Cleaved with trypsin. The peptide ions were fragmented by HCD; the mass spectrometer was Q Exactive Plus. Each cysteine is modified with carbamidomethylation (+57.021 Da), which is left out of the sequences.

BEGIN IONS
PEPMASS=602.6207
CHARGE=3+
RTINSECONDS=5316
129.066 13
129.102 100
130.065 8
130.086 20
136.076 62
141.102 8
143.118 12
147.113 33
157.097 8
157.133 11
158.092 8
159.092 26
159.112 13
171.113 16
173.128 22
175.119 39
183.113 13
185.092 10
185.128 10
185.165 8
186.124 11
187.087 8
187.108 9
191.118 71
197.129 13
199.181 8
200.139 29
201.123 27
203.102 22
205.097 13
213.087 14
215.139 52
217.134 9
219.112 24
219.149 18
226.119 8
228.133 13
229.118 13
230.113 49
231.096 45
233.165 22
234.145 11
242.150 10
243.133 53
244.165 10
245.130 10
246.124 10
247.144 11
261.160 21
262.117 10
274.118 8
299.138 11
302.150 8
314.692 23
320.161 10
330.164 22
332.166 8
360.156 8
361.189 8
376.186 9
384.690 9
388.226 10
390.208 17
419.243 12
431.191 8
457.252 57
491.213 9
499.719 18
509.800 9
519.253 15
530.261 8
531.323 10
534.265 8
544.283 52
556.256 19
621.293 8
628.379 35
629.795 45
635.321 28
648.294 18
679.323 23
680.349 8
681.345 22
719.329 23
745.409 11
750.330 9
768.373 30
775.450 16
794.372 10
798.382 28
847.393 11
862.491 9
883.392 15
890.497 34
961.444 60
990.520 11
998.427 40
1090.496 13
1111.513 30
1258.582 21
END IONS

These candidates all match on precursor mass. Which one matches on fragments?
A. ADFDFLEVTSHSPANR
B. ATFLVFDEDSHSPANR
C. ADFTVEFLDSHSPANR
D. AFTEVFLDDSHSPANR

AFTEVFLDDSHSPANR, choice D. Number of matched b and y ions: 6 for A, 8 for B, 8 for C and 17 for D.

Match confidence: 99%
Matched peaks: 158.092 is y1-NH3; 175.119 is y1; 191.118 is a2; 219.112 is b2; 302.150 is b3-H2O; 320.161 is b3; 330.164 is int. TEV; 332.166 is y6-H2O++; 376.186 is int. EVF; 384.690 is y7++; 431.191 is b4-H2O; 457.252 is y4; 491.213 is int. FLDD; 499.719 is y9++; 530.261 is b5-H2O; 544.283 is y5; 556.256 is y10++; 629.795 is y11++; 679.323 is y12++; 681.345 is y6; 768.373 is y7; 794.372 is y14++; 883.392 is y8; 998.427 is y9; 1111.513 is y10; 1258.582 is y11